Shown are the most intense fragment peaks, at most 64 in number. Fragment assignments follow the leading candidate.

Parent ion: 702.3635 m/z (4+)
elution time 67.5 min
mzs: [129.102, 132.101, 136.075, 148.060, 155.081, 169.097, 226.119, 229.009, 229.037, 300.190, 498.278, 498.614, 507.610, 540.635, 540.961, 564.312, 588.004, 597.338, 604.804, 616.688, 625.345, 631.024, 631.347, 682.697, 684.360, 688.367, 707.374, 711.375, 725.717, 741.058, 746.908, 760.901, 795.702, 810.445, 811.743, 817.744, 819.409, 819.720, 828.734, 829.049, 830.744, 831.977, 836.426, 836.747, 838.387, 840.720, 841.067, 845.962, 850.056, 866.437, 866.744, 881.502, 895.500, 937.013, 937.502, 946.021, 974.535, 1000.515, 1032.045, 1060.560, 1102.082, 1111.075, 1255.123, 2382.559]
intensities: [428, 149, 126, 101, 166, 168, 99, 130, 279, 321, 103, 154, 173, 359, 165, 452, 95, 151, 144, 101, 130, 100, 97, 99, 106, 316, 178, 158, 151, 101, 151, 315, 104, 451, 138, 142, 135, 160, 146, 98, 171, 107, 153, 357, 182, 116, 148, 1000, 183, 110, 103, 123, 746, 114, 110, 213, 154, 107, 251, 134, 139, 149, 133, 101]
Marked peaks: 132.101 y1, 155.081 int. GP, 169.097 b2-NH3, 226.119 int. GPA, 300.190 y3, 507.610 b14³⁺, 540.635 b15³⁺, 564.312 b16³⁺, 597.338 b17³⁺, 631.024 b18³⁺, 688.367 b20³⁺, 707.374 b21³⁺, 711.375 b13²⁺, 741.058 b22³⁺, 760.901 b14²⁺, 810.445 b15²⁺, 836.426 b25³⁺, 836.747 y25³⁺, 845.962 b16²⁺, 895.500 b17²⁺, 937.013 b18-H2O²⁺, 937.502 b18-NH3²⁺, 946.021 b18²⁺, 974.535 b19²⁺, 1000.515 b10, 1032.045 b20²⁺, 1060.560 b21²⁺, 1102.082 b22-H2O²⁺, 1111.075 b22²⁺
Peptide: KGIIDSTVGEHRQVVAVTGDGTNDGPAL
Estimated confidence: confident
PTMs: none
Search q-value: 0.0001
Organism: Homo sapiens
Residues the ladder does not order: K1-I3, I4-E10, H11-Q13, N23-G25, P26-A27

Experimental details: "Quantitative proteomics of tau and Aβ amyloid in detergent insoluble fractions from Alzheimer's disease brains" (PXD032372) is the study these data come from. Origin (species): Homo sapiens. Recorded for this sample: material: frontal cortex; clinical group: Alzheimer's disease. The peptides come from proteins digested with Lys-N. Instrument: Orbitrap Eclipse (fragmentation by HCD).